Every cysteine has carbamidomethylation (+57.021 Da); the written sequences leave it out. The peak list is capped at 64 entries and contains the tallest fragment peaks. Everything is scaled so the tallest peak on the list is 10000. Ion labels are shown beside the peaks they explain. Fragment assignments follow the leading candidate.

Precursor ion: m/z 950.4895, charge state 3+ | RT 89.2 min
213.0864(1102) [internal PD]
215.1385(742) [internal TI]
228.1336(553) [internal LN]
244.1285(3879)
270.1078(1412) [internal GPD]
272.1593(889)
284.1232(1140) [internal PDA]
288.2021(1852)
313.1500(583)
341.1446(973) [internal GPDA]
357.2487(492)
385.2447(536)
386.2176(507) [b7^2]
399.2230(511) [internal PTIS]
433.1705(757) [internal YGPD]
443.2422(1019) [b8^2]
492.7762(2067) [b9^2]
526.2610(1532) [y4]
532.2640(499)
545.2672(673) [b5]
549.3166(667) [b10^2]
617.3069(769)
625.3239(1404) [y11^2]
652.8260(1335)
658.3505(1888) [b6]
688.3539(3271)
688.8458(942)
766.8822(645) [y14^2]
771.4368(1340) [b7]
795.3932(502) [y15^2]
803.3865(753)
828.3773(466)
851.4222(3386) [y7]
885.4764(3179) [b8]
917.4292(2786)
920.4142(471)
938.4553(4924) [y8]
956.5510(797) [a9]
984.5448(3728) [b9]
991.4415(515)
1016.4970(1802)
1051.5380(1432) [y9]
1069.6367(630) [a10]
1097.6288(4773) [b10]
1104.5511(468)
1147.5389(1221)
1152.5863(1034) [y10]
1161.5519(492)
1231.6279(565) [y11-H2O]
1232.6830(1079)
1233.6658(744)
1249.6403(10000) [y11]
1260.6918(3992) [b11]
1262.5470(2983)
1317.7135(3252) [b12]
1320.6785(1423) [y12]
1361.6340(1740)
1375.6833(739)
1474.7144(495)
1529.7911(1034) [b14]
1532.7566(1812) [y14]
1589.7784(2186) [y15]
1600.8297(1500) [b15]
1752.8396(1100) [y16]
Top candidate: RSDSVILNVLYGPDAPTISPLN[Deamidated]TSYR
How sure: 0.99
Elemental formula: C126H201N33O42
Calculated monoisotopic mass: 2848.4607 Da
Error: -4.9 ppm
Share of listed intensity explained: 69%
Organism: Homo sapiens
Precursor neutral mass: 2848.447 Da

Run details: The material is from Homo sapiens. Recorded for this sample: material: lung tissue; clinical group: lung adenocarcinoma tumor; method: nanoLC-MS/MS, Q Exactive Plus, data-dependent, label-free. Proteins were cut into peptides with trypsin. The experiment used HCD for fragmentation.